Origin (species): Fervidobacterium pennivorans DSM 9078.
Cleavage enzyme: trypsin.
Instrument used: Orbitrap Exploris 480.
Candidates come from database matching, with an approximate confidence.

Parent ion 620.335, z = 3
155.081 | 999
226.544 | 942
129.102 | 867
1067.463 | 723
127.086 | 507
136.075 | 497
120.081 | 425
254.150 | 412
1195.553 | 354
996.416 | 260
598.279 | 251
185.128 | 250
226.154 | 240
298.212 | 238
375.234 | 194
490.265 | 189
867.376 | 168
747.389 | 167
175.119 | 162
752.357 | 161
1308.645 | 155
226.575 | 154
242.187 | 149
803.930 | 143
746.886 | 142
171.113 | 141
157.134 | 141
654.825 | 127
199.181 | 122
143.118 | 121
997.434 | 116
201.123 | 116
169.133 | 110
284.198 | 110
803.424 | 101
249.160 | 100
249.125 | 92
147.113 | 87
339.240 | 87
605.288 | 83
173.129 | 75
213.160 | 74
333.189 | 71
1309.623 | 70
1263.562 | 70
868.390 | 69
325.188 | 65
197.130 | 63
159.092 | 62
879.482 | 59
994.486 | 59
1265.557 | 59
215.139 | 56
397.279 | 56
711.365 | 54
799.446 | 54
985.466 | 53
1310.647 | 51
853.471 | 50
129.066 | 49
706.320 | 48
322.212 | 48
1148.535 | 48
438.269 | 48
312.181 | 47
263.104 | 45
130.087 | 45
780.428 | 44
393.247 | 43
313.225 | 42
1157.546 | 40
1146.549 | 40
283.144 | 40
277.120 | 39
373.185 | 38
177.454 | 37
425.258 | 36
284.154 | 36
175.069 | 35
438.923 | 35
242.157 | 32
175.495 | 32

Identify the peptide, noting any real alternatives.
{"GPVLAIIKAEDFDDSLR": "high, 99%"}

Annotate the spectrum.
y1+ (175.12), y3+ (375.23), y4+ (490.27), y5+ (605.29), y6+ (752.36), y7+ (867.38), y8+ (996.42), y9+ (1067.46), y10+ (1195.55), y10++ (598.28), y11+ (1308.65), y11++ (654.83), y12++ (711.37), y13++ (746.89), y14++ (803.42), b2+ (155.08), b3+ (254.15), b5+ (438.27), a2+ (127.09), a3+ (226.15), int. LA-CO (157.13), int. PV-CO (169.13), int. SL-CO (173.13), int. LA (185.13), int. PV (197.13), int. SL (201.12), int. VL (213.16), int. IK (242.19), int. DF (263.10), int. VLA (284.20), int. LAI (298.21), int. IKA (313.23), int. VLAI (397.28), F immonium (120.08), y13++ isotope (747.39), y14++ isotope (803.93)

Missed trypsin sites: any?
Cleavage was missed after K8, for a total of 1.